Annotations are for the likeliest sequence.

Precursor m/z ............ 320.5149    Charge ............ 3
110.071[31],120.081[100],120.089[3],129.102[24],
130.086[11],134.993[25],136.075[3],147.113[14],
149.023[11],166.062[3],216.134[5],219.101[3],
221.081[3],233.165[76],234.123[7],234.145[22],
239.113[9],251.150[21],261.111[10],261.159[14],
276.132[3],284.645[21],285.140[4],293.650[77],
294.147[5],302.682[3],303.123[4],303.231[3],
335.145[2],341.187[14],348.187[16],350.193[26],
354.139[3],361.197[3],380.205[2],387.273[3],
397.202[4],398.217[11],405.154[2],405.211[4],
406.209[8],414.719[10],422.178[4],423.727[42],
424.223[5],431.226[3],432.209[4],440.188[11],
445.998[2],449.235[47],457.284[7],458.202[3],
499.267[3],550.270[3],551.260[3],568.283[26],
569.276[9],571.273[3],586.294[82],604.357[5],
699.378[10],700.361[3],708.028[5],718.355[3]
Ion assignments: {"y1": 147.113, "y2": 234.145, "y3": 348.187, "y4": 449.235, "y5": 586.294, "y5++": 293.650, "y6": 699.378, "y6++": 350.193, "y7++": 423.727, "b2": 261.159, "y1-H2O": 129.102, "y1-NH3": 130.086, "y2-H2O": 216.134, "y4-H2O": 431.226, "y4-NH3": 432.209, "y5-H2O": 568.283, "y5-H2O++": 284.645, "y5-NH3++": 285.140, "y6-H2O++": 341.187, "y7-H2O++": 414.719, "a2": 233.165, "internal HT": 239.113, "internal LH": 251.150, "internal FLH": 398.217, "internal HTNS": 440.188, "internal FLHT": 499.267, "imm H": 110.071, "imm F": 120.081}
Potential peptides:
  IFLHTNSK (firm)
Mass error: -0.8 ppm
Share of listed intensity explained: 81%
Cleavages seen: 7 of 7
Protein: Sorting nexin-11 (SNX11, Q9Y5W9)

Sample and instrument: Derived from Homo sapiens. The protein sample was treated with trypsin for digestion. Fragmentation was done with HCD.